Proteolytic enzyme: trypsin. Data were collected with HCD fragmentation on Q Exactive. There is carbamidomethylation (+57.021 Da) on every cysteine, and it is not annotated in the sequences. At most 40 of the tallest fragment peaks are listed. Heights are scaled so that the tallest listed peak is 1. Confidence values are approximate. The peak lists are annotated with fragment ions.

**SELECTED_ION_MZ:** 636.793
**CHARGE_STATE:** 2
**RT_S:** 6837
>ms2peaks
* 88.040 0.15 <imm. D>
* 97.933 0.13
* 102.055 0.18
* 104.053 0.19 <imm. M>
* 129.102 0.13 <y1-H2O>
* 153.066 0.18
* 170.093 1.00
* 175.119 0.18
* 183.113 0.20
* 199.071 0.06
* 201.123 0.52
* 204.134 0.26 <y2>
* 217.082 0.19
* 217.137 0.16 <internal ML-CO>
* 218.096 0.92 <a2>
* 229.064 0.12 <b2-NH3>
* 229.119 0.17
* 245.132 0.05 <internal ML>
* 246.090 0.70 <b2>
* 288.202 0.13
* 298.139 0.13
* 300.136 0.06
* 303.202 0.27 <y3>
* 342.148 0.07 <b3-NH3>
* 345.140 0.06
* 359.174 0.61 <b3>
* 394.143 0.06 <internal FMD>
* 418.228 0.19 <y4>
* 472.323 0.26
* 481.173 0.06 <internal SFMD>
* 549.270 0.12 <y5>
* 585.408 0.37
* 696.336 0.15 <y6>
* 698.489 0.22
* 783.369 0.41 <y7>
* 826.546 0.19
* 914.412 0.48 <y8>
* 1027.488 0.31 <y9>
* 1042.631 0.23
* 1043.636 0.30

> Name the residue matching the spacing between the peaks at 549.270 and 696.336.
Subtraction gives 147.066, which matches the residue mass of phenylalanine (F) (147.068).

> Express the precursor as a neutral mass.
1271.571 Da, which is the difference m/z − 1.00728 multiplied by 2.

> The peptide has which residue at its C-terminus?
K (lysine).

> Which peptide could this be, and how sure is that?
NMLMSFMDVGK
Confidence: secure, 99%

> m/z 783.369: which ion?
m/z: 783.369 | Ion: y7 | Description: the last 7 residues (SFMDVGK), charge 1+

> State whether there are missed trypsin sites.
No missed sites.

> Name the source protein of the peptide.
ATP synthase subunit gamma (NEMVEDRAFT_v1g239595, A7RNI6), residues 144 to 154.